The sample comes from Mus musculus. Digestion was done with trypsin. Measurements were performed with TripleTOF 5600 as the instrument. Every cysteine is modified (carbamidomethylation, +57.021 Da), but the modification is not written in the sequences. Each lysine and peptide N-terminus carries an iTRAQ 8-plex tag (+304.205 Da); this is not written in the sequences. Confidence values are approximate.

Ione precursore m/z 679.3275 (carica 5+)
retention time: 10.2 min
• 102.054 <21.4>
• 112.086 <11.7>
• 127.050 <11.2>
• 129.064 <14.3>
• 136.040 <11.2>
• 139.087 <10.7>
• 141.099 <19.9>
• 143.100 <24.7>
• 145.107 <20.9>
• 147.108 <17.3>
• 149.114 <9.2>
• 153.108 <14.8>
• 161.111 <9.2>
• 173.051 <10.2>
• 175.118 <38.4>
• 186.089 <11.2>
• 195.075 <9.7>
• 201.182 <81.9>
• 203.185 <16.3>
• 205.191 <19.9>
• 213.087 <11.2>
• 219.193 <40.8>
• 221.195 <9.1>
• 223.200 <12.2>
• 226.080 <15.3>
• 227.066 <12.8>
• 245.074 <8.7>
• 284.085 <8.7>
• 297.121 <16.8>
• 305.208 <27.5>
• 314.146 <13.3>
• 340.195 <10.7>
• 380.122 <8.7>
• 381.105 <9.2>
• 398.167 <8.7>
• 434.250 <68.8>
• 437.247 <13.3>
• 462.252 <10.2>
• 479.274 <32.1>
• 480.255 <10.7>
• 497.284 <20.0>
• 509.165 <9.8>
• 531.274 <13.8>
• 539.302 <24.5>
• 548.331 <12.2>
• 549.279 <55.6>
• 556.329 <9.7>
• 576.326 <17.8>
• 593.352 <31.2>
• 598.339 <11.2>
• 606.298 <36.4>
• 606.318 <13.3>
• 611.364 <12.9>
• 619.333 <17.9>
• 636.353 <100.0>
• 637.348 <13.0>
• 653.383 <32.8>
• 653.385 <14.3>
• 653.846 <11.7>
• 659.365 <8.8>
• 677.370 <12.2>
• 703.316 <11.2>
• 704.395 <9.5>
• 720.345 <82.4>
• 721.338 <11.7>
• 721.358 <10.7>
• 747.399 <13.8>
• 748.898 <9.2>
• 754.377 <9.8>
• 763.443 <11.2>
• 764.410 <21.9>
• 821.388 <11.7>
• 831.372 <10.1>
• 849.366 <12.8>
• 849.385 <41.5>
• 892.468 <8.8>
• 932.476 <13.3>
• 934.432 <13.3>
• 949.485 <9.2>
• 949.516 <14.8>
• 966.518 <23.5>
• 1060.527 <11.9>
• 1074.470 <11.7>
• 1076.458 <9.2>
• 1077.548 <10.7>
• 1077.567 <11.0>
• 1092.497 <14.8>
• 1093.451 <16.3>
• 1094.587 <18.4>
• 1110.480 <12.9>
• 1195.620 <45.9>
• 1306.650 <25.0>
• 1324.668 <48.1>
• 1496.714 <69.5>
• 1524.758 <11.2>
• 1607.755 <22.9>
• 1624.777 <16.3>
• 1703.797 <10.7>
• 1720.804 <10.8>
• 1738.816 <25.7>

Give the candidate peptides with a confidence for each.
EDGNEEDKENQGDETQGQQPPQRR, high, 99%

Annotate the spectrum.
175.12 = y1+ | 556.33 = y4+ | 653.39 = y5+ | 966.52 = y8+ | 1094.59 = y9+ | 1195.62 = y10+ | 1324.67 = y11+ | 1496.71 = y13+ | 1624.78 = y14+ | 1738.82 = y15+ | 934.43 = y16++ | 434.25 = b1+ | 549.28 = b2+ | 606.30 = b3+ | 720.35 = b4+ | 849.39 = b5+ | 1093.45 = b7+ | 539.30 = y4-NH3+ | 636.35 = y5-NH3+ | 764.41 = y6-NH3+ | 892.47 = y7-NH3+ | 949.49 = y8-NH3+ | 1077.55 = y9-NH3+ | 1306.65 = y11-H2O+ | 1607.76 = y14-NH3+ | 1720.80 = y15-H2O+ | 531.27 = b2-H2O+ | 703.32 = b4-NH3+ | 831.37 = b5-H2O+ | 754.38 = b8-H2O++ | 821.39 = a5+ | 227.07 = int ED-H2O | 245.07 = int ED | 314.15 = int QGQ | 548.33 = int DK | 659.37 = int EDK-H2O | 677.37 = int EDK | 102.05 = imm. E | 112.09 = imm. R-NH3

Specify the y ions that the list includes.
y1, y4, y5, y8, y9, y10, y11, y13, y14, y15 and y16.